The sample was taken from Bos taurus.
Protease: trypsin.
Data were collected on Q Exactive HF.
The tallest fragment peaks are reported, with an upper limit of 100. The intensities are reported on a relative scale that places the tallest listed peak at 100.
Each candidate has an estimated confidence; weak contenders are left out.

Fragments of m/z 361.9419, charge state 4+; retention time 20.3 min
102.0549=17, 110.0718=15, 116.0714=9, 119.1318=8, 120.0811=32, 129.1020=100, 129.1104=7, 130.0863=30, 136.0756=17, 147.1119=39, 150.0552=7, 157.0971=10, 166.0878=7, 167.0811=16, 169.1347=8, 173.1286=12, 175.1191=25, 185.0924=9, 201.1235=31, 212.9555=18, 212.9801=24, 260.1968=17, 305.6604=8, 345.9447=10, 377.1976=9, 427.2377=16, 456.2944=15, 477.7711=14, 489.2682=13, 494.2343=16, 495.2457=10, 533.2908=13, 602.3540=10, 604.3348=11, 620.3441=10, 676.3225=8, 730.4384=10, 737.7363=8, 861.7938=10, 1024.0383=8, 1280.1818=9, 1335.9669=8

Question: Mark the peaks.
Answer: 147.1119 -> y1, 260.1968 -> y2, 489.2682 -> y4, 602.3540 -> y5, 730.4384 -> y6, 477.7711 -> y8^2+, 129.1020 -> y1-H2O, 130.0863 -> y1-NH3, 533.2908 -> y9-H2O^2+, 185.0924 -> b2-CH4SO, 345.9447 -> precursor-CH4SO^4+, 102.0549 -> E immonium, 110.0718 -> H immonium

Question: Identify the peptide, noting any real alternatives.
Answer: {"TM(+15.99)LESHKLDNIK": "secure"}

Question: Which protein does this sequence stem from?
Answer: Mitochondrial calcium uniporter regulator 1 (MCUR1, A0AAA9SY17), residues 335 to 346.

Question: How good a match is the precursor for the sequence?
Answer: Theoretical m/z = 361.9421, thus error = -0.5 ppm.

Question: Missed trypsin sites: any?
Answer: Number missed: 1, directly after K7.

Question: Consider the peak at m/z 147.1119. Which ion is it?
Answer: The ion observed at m/z 147.1119 is y1. It represents the last residue (K), charge 1+.